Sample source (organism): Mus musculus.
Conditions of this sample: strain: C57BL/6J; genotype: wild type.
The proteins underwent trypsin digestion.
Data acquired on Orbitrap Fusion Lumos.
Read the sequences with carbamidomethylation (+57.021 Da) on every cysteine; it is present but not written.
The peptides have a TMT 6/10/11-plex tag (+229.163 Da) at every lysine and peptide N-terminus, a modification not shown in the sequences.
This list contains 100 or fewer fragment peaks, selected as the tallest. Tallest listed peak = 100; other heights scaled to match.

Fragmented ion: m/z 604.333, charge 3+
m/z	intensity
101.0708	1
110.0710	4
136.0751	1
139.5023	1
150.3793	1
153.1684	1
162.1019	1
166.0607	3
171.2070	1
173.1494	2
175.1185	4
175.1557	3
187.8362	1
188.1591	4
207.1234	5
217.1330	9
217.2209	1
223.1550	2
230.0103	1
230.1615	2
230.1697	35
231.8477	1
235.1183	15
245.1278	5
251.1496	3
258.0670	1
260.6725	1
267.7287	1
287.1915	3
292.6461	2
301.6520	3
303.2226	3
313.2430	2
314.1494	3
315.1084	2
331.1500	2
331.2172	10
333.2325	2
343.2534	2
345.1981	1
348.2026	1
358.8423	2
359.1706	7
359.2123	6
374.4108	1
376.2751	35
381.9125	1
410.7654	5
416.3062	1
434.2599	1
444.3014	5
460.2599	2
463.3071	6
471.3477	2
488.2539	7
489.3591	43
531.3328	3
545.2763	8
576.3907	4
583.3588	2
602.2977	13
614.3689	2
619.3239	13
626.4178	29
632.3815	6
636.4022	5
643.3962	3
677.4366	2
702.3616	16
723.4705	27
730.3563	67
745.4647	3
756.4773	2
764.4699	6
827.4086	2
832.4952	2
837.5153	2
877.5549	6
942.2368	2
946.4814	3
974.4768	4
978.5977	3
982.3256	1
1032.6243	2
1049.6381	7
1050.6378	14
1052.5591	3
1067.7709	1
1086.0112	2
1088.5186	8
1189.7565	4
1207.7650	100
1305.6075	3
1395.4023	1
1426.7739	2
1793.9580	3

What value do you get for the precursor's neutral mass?
Subtract 1.00728 from the m/z and multiply the result by 3: 1809.977 Da.

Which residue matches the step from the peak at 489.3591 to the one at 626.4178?
The gap equals 137.0587 and corresponds to histidine (H), which has a residue mass of 137.0589.

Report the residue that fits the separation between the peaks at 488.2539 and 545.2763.
The gap is 57.0224, which matches glycine (G), residue mass 57.0215.

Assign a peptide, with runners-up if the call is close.
EEGGQPFNPHLK (prob. 99%)

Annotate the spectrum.
101.07 [Imm-Q], 110.07 [Imm-H], 207.12 [int(PH-CO)], 217.13 [int(PF-CO)], 223.16 [int(HL-CO)], 230.17 [cleaved tag], 235.12 [int(PH)], 245.13 [int(PF)], 251.15 [int(HL)], 331.22 [a1], 348.20 [int(PHL)], 359.17 [int(PFN)], 359.21 [b1], 376.28 [y1], 460.26 [a2], 471.35 [y2-H2O], 488.25 [b2], 489.36 [y2], 545.28 [b3], 602.30 [b4], 626.42 [y3], 702.36 [a5], 723.47 [y4], 730.36 [b5], 827.41 [b6], 837.52 [y5], 946.48 [a7], 974.48 [b7], 1088.52 [b8], 1305.61 [b10-NH3]

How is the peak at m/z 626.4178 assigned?
The ion y3 gives the peak at m/z 626.4178; it corresponds to the last 3 residues (HLK), charge 1+.

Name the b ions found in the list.
b1, b2, b3, b4, b5, b6, b7 and b8.